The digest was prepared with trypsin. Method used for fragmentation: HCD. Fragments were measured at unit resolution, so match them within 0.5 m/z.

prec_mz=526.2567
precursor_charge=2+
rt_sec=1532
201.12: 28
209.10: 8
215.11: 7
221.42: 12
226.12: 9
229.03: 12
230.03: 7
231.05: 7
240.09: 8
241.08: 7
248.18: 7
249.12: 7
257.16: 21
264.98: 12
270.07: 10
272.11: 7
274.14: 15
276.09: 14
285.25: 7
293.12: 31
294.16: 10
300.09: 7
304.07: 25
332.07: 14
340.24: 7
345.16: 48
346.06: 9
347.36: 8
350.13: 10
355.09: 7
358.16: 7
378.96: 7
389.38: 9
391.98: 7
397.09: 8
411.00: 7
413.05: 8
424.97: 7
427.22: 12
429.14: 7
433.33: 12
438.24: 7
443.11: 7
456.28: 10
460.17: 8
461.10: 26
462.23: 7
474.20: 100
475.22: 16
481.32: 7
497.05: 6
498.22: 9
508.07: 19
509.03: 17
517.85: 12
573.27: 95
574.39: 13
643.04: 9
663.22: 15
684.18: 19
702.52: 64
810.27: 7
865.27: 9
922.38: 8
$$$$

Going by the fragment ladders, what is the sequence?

Precursor m/z 526.2567 at 2+ works out to 1050.499 Da neutral mass.

The y series is read from the C-terminus and starts from water plus a proton (19.018):
y2 274.14: +255.12 = a gap that could be R + V
y3 345.16: +71.02 = A
y4 474.20: +129.04 = E
y5 573.27: +99.07 = V
y6 702.52: +129.25 = E
y7 865.27: +162.75 = Y
y8 922.38: +57.11 = G
From the final y ion to the full peptide (MH+): 129.13 = E

Sequence with mass gaps: EGYEVEA[255.12].

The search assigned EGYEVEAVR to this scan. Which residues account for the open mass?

VR accounts for the 255.12 gap (calc. 255.170).
Whole peptide: calculated 1050.498 Da, measured 1050.499.

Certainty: very high, 99%
Identified fragments:
- y2, 274.14
- b3-H2O, 332.07
- y3, 345.16
- b3, 350.13
- y7 2+, 433.33
- b4-H2O, 461.10
- b4-H2O isotope, 462.23
- y4, 474.20
- y4 isotope, 475.22
- y5, 573.27
- y5 isotope, 574.39
- y6, 702.52
- y7, 865.27
- y8, 922.38